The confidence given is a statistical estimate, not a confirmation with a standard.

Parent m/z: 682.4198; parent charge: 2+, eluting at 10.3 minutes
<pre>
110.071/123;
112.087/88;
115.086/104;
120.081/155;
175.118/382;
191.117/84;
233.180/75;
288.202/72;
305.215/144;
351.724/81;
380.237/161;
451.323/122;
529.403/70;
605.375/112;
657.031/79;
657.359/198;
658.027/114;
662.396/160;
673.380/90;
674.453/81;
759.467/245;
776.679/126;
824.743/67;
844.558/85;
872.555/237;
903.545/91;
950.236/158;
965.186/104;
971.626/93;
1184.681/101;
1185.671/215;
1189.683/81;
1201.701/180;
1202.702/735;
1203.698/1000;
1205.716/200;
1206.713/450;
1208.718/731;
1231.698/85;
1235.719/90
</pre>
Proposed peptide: [TMTpro]-GVQLGLVAFR (very high)
Modifications: a TMTpro tag on the N-terminus
Elemental formula: C57[13C]7H107N15[15N]2O15
Cleavages seen: 6 of 9
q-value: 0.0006
Measured neutral mass: 1362.825 Da
Order taken from the database: G1-V2, Q3-L4, A8-F9
Assigned peaks:
112.087 Imm-R-NH3
120.081 Imm-F
175.118 y1
305.215 cleaved tag
605.375 y5
662.396 y6
759.467 b5
844.558 a6
872.555 b6
903.545 y8
971.626 b7

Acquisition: The biological material was derived from Homo sapiens. Sample conditions: run type: fraction series; material: spinal cord tissue; extract: high-pH reversed-phase peptide fraction; fraction: 25. The protease used was trypsin. Note that the data were acquired on Orbitrap Astral with HCD fragmentation.